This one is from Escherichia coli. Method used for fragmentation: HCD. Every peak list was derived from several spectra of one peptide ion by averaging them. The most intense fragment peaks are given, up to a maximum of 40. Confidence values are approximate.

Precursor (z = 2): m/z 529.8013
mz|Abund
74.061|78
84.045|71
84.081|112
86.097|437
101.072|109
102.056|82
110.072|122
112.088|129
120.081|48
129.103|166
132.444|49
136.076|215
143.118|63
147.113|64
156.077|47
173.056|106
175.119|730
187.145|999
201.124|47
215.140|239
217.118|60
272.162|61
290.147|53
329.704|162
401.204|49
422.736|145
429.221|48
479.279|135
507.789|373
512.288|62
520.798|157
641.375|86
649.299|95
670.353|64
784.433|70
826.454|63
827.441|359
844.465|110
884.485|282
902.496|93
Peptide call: TLGELVRDR
Posterior probability: 0.99
Molecular formula: C44H79N15O15
Theoretical neutral mass: 1057.5880 Da
Source protein: Phosphomannomutase (manB, P24175)
Taxon: Escherichia coli
Residues the ladder does not order: L5-R7
Peak annotations: [(74.061, "a1"), (84.045, "immonium E-H2O"), (86.097, "immonium L/I"), (102.056, "immonium E"), (112.088, "immonium R-NH3"), (175.119, "y1"), (187.145, "a2"), (215.140, "b2"), (272.162, "b3"), (290.147, "y2"), (329.704, "y5 2+"), (401.204, "b4"), (422.736, "y7 2+"), (429.221, "y3-NH3"), (479.279, "y8 2+"), (520.798, "precursor-H2O 2+"), (641.375, "y5-NH3"), (826.454, "y7-H2O"), (827.441, "y7-NH3"), (844.465, "y7"), (884.485, "b8")]